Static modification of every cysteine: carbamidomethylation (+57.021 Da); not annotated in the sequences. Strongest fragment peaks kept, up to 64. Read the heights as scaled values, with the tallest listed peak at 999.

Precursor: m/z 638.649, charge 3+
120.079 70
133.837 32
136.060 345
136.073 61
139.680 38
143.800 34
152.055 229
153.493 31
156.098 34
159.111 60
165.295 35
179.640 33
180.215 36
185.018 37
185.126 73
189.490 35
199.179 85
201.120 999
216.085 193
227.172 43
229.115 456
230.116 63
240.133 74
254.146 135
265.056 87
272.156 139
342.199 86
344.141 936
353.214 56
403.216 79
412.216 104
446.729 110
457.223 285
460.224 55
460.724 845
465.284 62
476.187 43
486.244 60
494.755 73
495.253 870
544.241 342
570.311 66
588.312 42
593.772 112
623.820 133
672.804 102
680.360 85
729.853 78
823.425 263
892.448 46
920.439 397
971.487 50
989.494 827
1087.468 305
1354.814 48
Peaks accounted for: 185.126 (internal LA) | 199.179 (internal LL-CO) | 201.120 (a2) | 227.172 (internal LL) | 229.115 (b2) | 230.116 (b2 M+1) | 254.146 (internal SR[Label:13C(6)15N(4)]) | 265.056 (internal PS[Phospho]) | 272.156 (internal LAS) | 342.199 (internal LDL) | 344.141 (b3) | 403.216 (y8-H2O 2+) | 412.216 (y8 2+) | 446.729 (y9-H3PO4 2+) | 457.223 (b4) | 465.284 (y4) | 495.253 (y10-H3PO4 2+) | 544.241 (y10 2+) | 570.311 (b5) | 588.312 (y12-H3PO4 2+) | 593.772 (y11 2+) | 623.820 (y13-H3PO4 2+) | 672.804 (y13 2+) | 680.360 (y14-H3PO4 2+) | 823.425 (y8) | 892.448 (y9-H3PO4) | 989.494 (y10-H3PO4) | 1087.468 (y10)
Best hit: DLDLLASVPS[Phospho]PSSSGSR[Label:13C(6)15N(4)]K[Label:13C(6)15N(2)], 98%
PTMs: phosphorylation on S10, a heavy SILAC label on R17 and a heavy SILAC label on K18
Monoisotopic mass: 1912.9262 Da
From protein: Stromal membrane-associated protein 2 (SMAP2, Q8WU79)
Protein positions: 210-227
Observed mass: 1912.925 Da
Residues whose order the peaks leave open: D1-L2, A6-S7, P9-S10, P11-S14, G15-K18

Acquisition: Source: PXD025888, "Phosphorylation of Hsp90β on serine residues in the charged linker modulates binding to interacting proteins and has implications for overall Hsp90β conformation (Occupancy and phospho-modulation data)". organism=Homo sapiens. Instrument = Orbitrap Fusion.